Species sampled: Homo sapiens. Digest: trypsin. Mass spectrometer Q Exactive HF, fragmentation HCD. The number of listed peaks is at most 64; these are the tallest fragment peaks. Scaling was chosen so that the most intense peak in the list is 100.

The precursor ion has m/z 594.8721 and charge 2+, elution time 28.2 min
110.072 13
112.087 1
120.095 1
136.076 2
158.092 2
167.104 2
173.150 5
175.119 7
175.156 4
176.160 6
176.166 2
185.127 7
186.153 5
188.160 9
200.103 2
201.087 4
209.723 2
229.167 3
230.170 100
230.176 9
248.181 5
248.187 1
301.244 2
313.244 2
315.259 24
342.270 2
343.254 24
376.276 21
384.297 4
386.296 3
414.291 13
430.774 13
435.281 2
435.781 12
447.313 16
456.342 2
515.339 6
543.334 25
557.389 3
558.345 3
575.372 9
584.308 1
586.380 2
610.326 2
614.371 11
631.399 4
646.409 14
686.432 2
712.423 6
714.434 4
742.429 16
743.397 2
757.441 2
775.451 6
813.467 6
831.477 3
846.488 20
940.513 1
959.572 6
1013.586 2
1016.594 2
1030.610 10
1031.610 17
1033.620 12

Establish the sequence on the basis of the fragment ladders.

Converting the precursor at m/z 594.8721 (2+) to neutral mass gives 1187.730 Da.

With water plus a proton (19.018) as the starting point, the y ladder from the C-terminus reads:
y1 376.276: +357.258 = K(+229.16)
y2 447.313: +71.037 = A
y3 575.372: +128.059 = Q
y4 646.409: +71.037 = A
y5 775.451: +129.042 = E
y6 846.488: +71.037 = A
Remaining mass between the last y ion and MH+: 342.25 = L/I with the terminal +229.16

Stepping through the b ions from the N-terminus, beginning from a proton (1.007):
b1 343.254: +342.247 = L/I with the terminal +229.16
b2 414.291: +71.037 = A
b3 543.334: +129.043 = E
b4 614.371: +71.037 = A
b5 742.429: +128.058 = Q
b6 813.467: +71.038 = A
Delta (MH+ - H2O - last b): 357.26 = K(+229.16)

Match = [TMT6plex]-IAEAQAK[TMT6plex], mass (calc.) = 1187.728 Da. Caveat: nothing in these steps tells L from I.

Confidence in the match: 0.99
Annotated peaks: int AQ at 200.103, int AE at 201.087, cleaved tag at 230.170, a1+ at 315.259, b1+ at 343.254, y1+ at 376.276, a2+ at 386.296, b2+ at 414.291, y2+ at 447.313, a3+ at 515.339, b3+ at 543.334, y3-NH3+ at 558.345, y3+ at 575.372, a4+ at 586.380, b4+ at 614.371, y4+ at 646.409, a5+ at 714.434, b5+ at 742.429, y5-H2O+ at 757.441, y5+ at 775.451, b6+ at 813.467, y6+ at 846.488